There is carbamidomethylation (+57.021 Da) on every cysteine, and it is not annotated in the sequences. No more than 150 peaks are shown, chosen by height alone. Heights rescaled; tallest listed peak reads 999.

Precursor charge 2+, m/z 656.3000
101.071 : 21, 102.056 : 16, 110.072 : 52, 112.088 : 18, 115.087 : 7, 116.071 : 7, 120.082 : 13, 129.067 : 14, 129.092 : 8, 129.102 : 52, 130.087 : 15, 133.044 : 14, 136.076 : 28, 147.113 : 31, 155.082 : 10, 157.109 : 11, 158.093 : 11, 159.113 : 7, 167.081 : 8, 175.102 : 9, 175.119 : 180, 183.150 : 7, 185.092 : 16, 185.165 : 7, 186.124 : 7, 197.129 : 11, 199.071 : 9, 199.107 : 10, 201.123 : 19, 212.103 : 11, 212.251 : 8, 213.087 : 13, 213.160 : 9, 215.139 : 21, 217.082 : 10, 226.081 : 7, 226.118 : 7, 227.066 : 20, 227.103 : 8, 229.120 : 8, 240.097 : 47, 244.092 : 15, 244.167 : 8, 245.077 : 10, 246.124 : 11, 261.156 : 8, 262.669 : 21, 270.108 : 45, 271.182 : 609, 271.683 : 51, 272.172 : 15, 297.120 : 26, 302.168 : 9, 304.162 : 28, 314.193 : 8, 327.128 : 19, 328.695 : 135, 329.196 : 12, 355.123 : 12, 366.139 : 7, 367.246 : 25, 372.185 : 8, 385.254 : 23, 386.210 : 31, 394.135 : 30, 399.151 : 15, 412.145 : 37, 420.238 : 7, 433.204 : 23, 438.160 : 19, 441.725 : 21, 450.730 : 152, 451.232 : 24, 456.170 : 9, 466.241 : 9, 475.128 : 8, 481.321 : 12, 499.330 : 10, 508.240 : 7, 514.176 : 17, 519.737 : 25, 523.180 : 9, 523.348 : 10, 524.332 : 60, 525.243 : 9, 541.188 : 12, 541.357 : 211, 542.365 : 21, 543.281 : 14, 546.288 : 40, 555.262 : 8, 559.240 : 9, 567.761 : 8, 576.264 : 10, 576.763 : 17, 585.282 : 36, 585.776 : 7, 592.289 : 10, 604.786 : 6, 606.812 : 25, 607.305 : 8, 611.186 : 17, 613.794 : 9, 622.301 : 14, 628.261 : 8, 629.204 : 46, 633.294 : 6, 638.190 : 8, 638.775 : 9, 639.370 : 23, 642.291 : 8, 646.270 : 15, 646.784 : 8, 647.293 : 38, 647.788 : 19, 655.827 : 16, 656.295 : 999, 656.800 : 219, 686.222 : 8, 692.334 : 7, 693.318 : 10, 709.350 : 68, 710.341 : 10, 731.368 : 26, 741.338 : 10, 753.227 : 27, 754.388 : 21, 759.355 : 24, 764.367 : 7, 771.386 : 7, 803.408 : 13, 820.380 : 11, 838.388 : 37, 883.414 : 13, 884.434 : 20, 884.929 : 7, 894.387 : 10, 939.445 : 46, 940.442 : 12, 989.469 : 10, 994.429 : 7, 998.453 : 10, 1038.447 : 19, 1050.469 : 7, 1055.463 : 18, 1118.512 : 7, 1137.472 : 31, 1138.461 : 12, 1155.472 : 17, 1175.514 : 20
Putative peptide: (fo)-GGPGDEDDPLRR
Match confidence: strong, 90%
Modifications: formylation on the N-terminus
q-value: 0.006
Protein match: Band 3 anion transport protein (Slc4a1, P04919)
Residues: 382-393
Explained peaks: y1 175.119, y4 541.357, y6++ 386.210, y7++ 450.730, y8++ 508.240, y10++ 585.282, y11++ 613.794, b3 240.097, b4 297.120, b5 412.145, b6 541.188, b11 1137.472, y1-H2O 157.109, y1-NH3 158.093, y2-NH3 314.193, y4-H2O 523.348, y4-NH3 524.332, y6-NH3 754.388, y7-NH3 883.414, y7-H2O++ 441.725, y8-NH3 998.453, y9-NH3 1055.463, y10-NH3++ 576.763, y11-H2O++ 604.786, b5-H2O 394.135, b6-H2O 523.180, b8-H2O 753.227, a3 212.103, p-H2O++ 647.293, p++ 656.295, internal PGD 270.108, internal GPGD 327.128, internal PLR 367.246, internal PGDE 399.151, internal DEDD 475.128, internal PGDED 514.176, internal PGDEDD 629.204, Imm-E 102.056, Imm-R-NH3 112.088, y7++ 13C 451.232, p++ 13C 656.800

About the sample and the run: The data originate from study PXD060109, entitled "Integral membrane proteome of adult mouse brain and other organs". Sampled organism(s): Mus musculus. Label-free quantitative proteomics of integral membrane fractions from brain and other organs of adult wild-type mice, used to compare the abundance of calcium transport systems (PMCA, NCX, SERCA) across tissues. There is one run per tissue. Sample conditions: genotype: wild type; material: spleen; extract: integral membrane fraction (carbonate-extracted); time: adult. Digestion of the proteins employed trypsin.